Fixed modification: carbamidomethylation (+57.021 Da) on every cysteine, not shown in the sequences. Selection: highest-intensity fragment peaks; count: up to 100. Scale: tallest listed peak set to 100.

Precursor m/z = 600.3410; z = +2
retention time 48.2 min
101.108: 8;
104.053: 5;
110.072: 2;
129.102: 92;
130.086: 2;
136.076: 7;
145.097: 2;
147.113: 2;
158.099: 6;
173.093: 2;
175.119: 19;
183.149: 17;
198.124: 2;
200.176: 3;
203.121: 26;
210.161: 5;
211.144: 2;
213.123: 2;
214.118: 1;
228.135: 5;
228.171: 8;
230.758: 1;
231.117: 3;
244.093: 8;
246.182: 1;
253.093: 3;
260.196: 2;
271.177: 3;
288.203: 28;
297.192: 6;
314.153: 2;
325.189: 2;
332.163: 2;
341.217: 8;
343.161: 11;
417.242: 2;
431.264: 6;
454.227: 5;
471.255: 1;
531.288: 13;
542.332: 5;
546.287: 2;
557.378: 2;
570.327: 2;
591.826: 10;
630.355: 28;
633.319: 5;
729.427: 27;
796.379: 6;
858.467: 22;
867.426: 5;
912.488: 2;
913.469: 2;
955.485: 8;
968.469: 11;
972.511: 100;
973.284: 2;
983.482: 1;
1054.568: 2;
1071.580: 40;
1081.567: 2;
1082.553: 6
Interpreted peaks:
175.119  y1
288.203  y2
417.242  y3
531.288  y4
630.355  y5
729.427  y6
858.467  y7
972.511  y8
1071.580  y9
228.171  b2
471.255  b4
570.327  b5
271.177  y2-NH3
955.485  y8-NH3
210.161  b2-H2O
211.144  b2-NH3
325.189  b3-NH3
454.227  b4-NH3
101.108  a1
200.176  a2
542.332  a5
591.826  prec-NH3²⁺
214.118  internal VN
244.093  internal NE
343.161  internal VNE
Match: KVNEVVNEIR, probability 0.99
Precursor neutral mass: 1198.667 Da
Order taken from the database: none

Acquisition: Cleavage enzyme: trypsin. These spectra were measured on Q Exactive.